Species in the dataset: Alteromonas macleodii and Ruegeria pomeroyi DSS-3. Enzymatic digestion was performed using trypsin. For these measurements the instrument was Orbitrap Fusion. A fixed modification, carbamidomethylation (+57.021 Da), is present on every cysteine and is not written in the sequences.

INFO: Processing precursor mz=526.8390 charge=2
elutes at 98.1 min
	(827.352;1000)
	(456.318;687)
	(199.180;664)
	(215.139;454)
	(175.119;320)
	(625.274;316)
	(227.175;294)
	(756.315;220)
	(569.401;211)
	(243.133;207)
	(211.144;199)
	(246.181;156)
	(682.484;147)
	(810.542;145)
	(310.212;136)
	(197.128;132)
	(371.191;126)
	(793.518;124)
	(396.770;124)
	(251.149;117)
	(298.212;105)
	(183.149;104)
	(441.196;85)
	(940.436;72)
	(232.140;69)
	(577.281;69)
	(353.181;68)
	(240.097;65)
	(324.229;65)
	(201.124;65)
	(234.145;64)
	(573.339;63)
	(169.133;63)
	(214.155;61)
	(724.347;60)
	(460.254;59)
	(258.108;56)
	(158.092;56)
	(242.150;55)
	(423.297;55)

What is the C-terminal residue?
The residue is lysine (K).

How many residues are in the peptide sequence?
The peptide is 9 residues long.

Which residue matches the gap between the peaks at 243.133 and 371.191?
gap=128.058; residue=glutamine (Q); residue mass=128.059

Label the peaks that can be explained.
mz,ion
246.181,y2
456.318,y4
569.401,y5
682.484,y6
810.542,y7
243.133,b2
371.191,b3
793.518,y7-NH3
353.181,b3-H2O
215.139,a2
310.212,int. PLV
324.229,int. ILP
423.297,int. LPLV

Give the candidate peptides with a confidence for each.
LEQILPLVK 0.99
Likely also present: LIAMGFMDR, charge 2, m/z 527.26; its peaks: y1 175.119, b2 227.175, b3 298.212, y5 625.274, y6 756.315, y7 827.352, y8 940.436